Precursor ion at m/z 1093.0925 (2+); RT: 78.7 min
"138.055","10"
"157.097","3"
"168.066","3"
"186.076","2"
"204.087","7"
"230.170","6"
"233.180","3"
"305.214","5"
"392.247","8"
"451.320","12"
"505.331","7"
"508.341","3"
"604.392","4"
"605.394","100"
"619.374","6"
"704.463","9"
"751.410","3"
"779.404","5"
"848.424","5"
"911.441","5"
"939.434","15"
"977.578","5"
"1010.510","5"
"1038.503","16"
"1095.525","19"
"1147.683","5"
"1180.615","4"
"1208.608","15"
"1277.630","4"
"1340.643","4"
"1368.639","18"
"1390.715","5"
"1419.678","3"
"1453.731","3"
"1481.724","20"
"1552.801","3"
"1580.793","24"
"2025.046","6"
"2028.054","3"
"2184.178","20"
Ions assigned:
y1 451.320
y2 508.341
y3 605.394
y4 704.463
y6 977.578
y8 1147.683
b1 392.247
b2 505.331
b3 619.374
b4 779.404
b5 939.434
b6 1038.503
b7 1095.525
b8 1208.608
b9 1368.639
b10 1481.724
b11 1580.793
a4 751.410
a5 911.441
a6 1010.510
a8 1180.615
a9 1340.643
a10 1453.731
a11 1552.801
int VG 157.097
tag ion 305.214
Potential peptides:
1. [TMTpro]-SINC[Carbamidomethyl]C[Carbamidomethyl]VGLC[Carbamidomethyl]LVPGK[TMTpro] (prob. 99%)
Formula: C81[13C]14H163N21[15N]4O26S3; Monoisotopic mass: 2184.1714 Da; Explained intensity: 80%; Cleavages seen: 13 of 13; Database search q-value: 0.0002; Taxon: Rattus norvegicus; Residues the ladder does not order: none

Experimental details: Taxonomy: Rattus norvegicus. Proteins were digested with trypsin. Measurements were performed with Q Exactive HF as the instrument.